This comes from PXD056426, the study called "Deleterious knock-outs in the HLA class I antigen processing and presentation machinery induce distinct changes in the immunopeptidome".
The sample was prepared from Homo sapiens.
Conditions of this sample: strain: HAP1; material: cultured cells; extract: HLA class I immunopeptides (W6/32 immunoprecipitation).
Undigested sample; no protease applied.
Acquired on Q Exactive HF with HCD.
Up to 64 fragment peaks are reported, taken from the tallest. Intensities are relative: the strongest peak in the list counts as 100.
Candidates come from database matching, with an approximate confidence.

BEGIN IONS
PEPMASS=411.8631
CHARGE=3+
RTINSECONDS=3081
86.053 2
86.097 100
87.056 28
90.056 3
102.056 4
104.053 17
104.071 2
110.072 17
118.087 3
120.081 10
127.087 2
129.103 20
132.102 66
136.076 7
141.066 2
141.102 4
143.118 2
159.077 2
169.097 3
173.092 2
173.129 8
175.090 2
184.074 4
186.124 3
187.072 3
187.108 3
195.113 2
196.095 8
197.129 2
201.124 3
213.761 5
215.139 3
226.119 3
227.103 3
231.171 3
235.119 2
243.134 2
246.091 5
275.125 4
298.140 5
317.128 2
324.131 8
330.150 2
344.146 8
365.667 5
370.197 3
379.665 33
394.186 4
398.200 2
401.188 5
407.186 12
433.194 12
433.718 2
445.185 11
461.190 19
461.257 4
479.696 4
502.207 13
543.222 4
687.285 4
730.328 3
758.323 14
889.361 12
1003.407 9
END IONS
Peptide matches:
1) GEHHPEAMNVL - 99%
Monoisotopic mass: 1232.5608 Da | Matched intensity: 72% | Organism: Homo sapiens | Measured neutral mass: 1232.567 Da | Order not shown by the fragments: G1-E2, P5-E6
Explained peaks:
imm. L/I: 86.097
imm. N: 87.056
imm. E: 102.056
imm. M: 104.053
imm. H: 110.072
y(1): 132.102
a(2): 159.077
b(2): 187.072
int PE: 227.103
y(2): 231.171
int HP: 235.119
int MN: 246.091
int HH: 275.125
int PEA: 298.140
int AMN: 317.128
b(3): 324.131
b(6) 2+: 344.146
b(7) 2+: 379.665
a(4): 433.194
b(8) 2+: 445.185
b(4): 461.190
b(9) 2+: 502.207
b(10)-NH3 2+: 543.222
b(6): 687.285
a(7): 730.328
b(7): 758.323
b(8): 889.361
b(9): 1003.407